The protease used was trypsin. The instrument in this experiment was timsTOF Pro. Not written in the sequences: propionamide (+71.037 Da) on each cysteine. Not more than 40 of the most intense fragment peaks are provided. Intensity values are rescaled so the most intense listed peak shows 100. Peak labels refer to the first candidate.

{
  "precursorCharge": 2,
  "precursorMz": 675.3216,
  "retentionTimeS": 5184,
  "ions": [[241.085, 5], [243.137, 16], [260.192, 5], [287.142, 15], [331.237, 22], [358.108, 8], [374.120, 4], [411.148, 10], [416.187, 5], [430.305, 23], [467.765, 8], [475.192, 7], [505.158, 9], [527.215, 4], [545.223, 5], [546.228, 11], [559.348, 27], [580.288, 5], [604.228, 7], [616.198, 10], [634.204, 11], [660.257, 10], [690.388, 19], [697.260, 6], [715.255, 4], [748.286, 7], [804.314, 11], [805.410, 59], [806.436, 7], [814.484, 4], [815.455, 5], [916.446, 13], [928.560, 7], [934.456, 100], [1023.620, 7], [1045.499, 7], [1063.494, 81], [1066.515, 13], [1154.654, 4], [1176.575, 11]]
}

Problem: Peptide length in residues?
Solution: 11 residues.

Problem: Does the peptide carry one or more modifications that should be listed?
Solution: Affirmative: acetylation on the N-terminus.

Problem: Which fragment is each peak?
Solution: 260.19 [y2]; 331.24 [y3]; 430.31 [y4]; 559.35 [y5]; 690.39 [y6]; 805.41 [y7]; 934.46 [y8]; 1063.49 [y9]; 1176.58 [y10]; 287.14 [b2]; 416.19 [b3]; 545.22 [b4]; 660.26 [b5]; 916.45 [y8-H2O]; 1045.50 [y9-H2O]; 580.29 [y10-NH3^2+]; 527.22 [b4-H2O]; 243.14 [LE internal]; 374.12 [EED internal]; 505.16 [EEDM internal]

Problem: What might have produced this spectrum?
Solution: (ac)-MLEEDMEVAIK
Reliability: secure